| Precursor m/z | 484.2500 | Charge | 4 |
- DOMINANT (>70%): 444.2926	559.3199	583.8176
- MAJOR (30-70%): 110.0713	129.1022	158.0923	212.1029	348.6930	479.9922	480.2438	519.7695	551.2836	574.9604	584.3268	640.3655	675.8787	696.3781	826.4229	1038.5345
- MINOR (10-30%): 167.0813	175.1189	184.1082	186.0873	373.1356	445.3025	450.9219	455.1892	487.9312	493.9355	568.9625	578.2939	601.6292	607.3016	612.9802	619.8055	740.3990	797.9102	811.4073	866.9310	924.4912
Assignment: PNAGDEALKNLDHDGVIR
How sure: high
PTMs: none; Molecular formula: C81H132N26O29; Calculated mass: 1932.9654 Da; Bonds covered: 15 of 17; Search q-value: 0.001; Species: Akkermansia muciniphila; Neutral mass: 1932.971 Da; Termini: one end was not made by the enzyme; Residues whose order the peaks leave open: G15-I17
Peak annotations: 559.3199: y5; 444.2926: y4; 583.8176: y10^2; 574.9604: y16^3; 826.4229: y15^2; 110.0713: imm H; 519.7695: y9^2; 696.3781: y6; 158.0923: y1-NH3; 348.6930: y6^2; 212.1029: b2; 551.2836: y15^3; 640.3655: y11^2; 675.8787: y12^2; 479.9922: parent-NH3^4; 1038.5345: y9; 480.2438: parent-NH3^4+i; 175.1189: y1; 811.4073: y7; 186.0873: internal-NA; 455.1892: b5; 740.3990: y13^2; 612.9802: y17^3; 924.4912: y8; 450.9219: y12^3; 373.1356: internal-AGDE; 797.9102: y14^2; 619.8055: b12^2; 493.9355: y13^3; 184.1082: a2

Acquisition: The sample material stems from Akkermansia muciniphila ATCC BAA-835. Sample conditions: strain: MucT (ATCC BAA-835); material: cells; medium: basal medium; treatment: vehicle control; time: 12 h. Digestion enzyme: trypsin. The spectra come from Orbitrap Exploris 480, and fragmentation was by HCD.